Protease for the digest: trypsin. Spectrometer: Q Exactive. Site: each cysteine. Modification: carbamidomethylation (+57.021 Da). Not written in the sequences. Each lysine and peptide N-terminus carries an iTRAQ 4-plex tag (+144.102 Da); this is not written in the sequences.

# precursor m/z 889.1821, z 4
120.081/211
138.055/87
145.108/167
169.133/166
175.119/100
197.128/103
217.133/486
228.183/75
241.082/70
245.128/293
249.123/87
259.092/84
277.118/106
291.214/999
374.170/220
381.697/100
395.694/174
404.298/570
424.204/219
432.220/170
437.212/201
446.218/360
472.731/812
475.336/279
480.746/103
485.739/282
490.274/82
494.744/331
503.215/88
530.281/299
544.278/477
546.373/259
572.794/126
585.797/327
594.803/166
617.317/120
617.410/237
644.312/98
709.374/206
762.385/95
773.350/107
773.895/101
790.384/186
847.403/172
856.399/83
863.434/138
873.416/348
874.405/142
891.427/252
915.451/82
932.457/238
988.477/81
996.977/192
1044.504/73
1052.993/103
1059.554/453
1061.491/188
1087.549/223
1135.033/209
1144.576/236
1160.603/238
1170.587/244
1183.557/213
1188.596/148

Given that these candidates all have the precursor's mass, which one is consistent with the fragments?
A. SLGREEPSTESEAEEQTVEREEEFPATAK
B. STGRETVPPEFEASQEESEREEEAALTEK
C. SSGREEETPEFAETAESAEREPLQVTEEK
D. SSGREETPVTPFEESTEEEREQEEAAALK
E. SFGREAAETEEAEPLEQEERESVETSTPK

The answer is SSGREETPVTPFEESTEEEREQEEAAALK, option D. b and y ions matched in the spectrum: 1 for A, 1 for B, 3 for C, 22 for D and 3 for E.

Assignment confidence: very high
Assigned peaks: imm(F) at 120.081, whole tag at 145.108, internal PV-CO at 169.133, internal PV at 197.128, internal PF-CO at 217.133, internal EE-H2O at 241.082, internal PF at 245.128, internal FE-CO at 249.123, internal EE at 259.092, internal FE at 277.118, y1 at 291.214, internal PFE at 374.170, b6^2 at 395.694, y2 at 404.298, b7-H2O^2 at 437.212, b7^2 at 446.218, y3 at 475.336, b8-H2O^2 at 485.739, b8^2 at 494.744, internal PFEE at 503.215, b9^2 at 544.278, y4 at 546.373, b10-H2O^2 at 585.797, b10^2 at 594.803, y5 at 617.410, b5-NH3 at 644.312, y11^2 at 709.374, a6 at 762.385, b6-NH3 at 773.350, y12^2 at 773.895, b6 at 790.384, a7 at 863.434, b7-H2O at 873.416, b7-NH3 at 874.405, b7 at 891.427, y15^2 at 932.457, b8 at 988.477, y16^2 at 996.977, y17-NH3^2 at 1052.993, a9 at 1059.554, y17^2 at 1061.491, b9 at 1087.549, y18^2 at 1135.033, a10 at 1160.603, b10-H2O at 1170.587, y19^2 at 1183.557, b10 at 1188.596